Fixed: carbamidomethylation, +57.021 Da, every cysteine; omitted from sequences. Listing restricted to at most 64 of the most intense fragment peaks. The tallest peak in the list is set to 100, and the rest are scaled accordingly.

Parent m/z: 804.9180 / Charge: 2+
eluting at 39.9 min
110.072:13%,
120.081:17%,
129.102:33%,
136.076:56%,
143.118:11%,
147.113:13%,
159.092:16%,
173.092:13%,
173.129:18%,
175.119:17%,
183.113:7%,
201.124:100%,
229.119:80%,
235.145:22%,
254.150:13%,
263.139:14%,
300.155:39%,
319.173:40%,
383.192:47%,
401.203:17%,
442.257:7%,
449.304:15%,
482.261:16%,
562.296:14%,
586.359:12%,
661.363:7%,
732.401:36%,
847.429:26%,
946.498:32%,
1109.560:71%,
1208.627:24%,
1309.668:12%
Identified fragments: {"y1 +R": 175.119, "y3 +SG": 319.173, "y5 +KD": 562.296, "y6 +V": 661.363, "y7 +A": 732.401, "y8 +D": 847.429, "y9 +V": 946.498, "y10 +Y": 1109.560, "y11 +V": 1208.627, "y12 +T": 1309.668, "b2 +DL": 229.119, "b3 +A": 300.155, "b4 +T": 401.203, "b4-H2O": 383.192, "b5-H2O": 482.261, "a2": 201.124, "int AT": 173.092, "int VY-CO": 235.145, "int VY": 263.139, "immonium Y": 136.076}
Sequences that fit: {"DLATVYVDAVKDSGR": 0.99}
PTMs: none
Elemental formula: C69H113N19O25
Precursor error: +3.7 ppm
Matched intensity: 80%
Cleavages seen: 11 of 14
Protein: Apolipoprotein A-I (APOA1, A0A9L0RR06)
Protein's organism: Equus caballus
Precursor neutral mass: 1607.821 Da

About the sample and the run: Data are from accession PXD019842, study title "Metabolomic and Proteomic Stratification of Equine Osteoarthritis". Source organism: Equus caballus. Sample details: material: synovial fluid; extract: native (no depletion). Protease for the digest: trypsin. For these measurements the instrument was Q Exactive.